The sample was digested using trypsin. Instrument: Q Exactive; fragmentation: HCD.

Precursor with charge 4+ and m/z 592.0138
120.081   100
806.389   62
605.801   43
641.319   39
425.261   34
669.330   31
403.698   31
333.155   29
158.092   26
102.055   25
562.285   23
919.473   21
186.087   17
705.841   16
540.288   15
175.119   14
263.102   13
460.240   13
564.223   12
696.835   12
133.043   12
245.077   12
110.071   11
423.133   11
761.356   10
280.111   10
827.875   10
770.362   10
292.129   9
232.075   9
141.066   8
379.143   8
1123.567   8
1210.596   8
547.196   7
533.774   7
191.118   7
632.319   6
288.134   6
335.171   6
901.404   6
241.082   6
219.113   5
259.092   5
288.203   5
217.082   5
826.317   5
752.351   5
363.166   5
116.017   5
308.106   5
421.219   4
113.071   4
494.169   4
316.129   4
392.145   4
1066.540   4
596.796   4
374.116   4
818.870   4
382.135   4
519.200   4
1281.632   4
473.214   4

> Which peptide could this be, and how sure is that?
NAFAC(cam)FDEEASGFIHEDHLR
How sure: high, 99%
Other contenders: n/a

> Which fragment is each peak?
[(102.06, "Imm-E"), (110.07, "Imm-H"), (120.08, "Imm-F"), (133.04, "Imm-C(cam)"), (158.09, "a2"), (175.12, "y1"), (186.09, "b2"), (191.12, "int. AF-CO"), (217.08, "int. DE-CO"), (219.11, "int. AF"), (232.08, "int. AC(cam)"), (241.08, "int. EE-H2O"), (245.08, "int. DE"), (259.09, "int. EE"), (263.10, "int. FD"), (280.11, "int. C(cam)F-CO"), (288.20, "y2"), (292.13, "int. SGF"), (308.11, "int. C(cam)F"), (316.13, "b3-NH3"), (333.16, "b3"), (335.17, "y5²⁺"), (363.17, "int. ASGF"), (374.12, "int. DEE"), (379.14, "int. FAC(cam)"), (382.14, "int. HED"), (392.15, "int. FDE"), (403.70, "y6²⁺"), (423.13, "int. C(cam)FD"), (425.26, "y3"), (460.24, "y7²⁺"), (494.17, "int. AC(cam)FD"), (533.77, "y8²⁺"), (540.29, "y4"), (547.20, "b5-NH3"), (562.29, "y9²⁺"), (564.22, "b5"), (596.80, "y10-H2O²⁺"), (605.80, "y10²⁺"), (632.32, "y11-H2O²⁺"), (641.32, "y11²⁺"), (669.33, "y5"), (696.84, "y12-H2O²⁺"), (705.84, "y12²⁺"), (761.36, "y13-H2O²⁺"), (770.36, "y13²⁺"), (806.39, "y6"), (818.87, "y14-H2O²⁺"), (826.32, "b7"), (827.88, "y14²⁺"), (901.40, "y15²⁺"), (919.47, "y7"), (1066.54, "y8"), (1123.57, "y9"), (1210.60, "y10"), (1281.63, "y11")]

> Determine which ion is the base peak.
At m/z 120.081 the ion is Imm-F, which denotes the immonium ion of phenylalanine.

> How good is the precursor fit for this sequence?
The m/z should be 592.0130 in theory, so the error is +1.3 ppm.

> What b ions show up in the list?
b2, b3, b5 and b7.